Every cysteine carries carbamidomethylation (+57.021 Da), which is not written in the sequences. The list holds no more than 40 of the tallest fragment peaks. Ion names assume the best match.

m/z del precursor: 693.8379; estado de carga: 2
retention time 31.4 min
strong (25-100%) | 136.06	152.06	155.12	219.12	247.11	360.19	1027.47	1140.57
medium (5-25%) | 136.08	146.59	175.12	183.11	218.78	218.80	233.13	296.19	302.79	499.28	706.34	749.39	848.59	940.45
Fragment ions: 175.12 (y1) | 706.34 (y7) | 940.45 (y9) | 1027.47 (y10) | 1140.57 (y11) | 247.11 (b2) | 360.19 (b3) | 183.11 (b2-CH4SO) | 219.12 (a2) | 136.08 (immonium Y)
Rank 1: M(+15.99)VISYATSGANTR, probability 0.90
Elemental formula: C57H95N17O21S; Theoretical neutral mass: 1385.6609 Da; Share of listed intensity explained: 62%; Backbone bonds with an ion: 5 of 12; Residues the ladder does not order: M1-V2, Y5-A6, T7-T12

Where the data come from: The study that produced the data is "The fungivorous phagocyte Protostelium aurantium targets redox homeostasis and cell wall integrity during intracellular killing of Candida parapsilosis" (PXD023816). Species listed for the study: Lodderomyces parapsilosis and Planoprotostelium fungivorum. The study examines how the fungivorous amoeba Protostelium aurantium kills the pathogenic yeast Candida parapsilosis. Intracellular vesicles (cytoplasmic granules) of amoebae fed on C. parapsilosis were isolated, acid-extracted and analysed by proteomics to identify fungolytic vesicular proteins. The sample: material: amoeba trophozoite cytoplasmic granules; medium: 2 mM phosphate buffer with Candida parapsilosis as food; extract: 2% acetic acid extract of membrane pellet, 10 kDa concentrated. The protease used was trypsin. Source instrument: Q Exactive HF.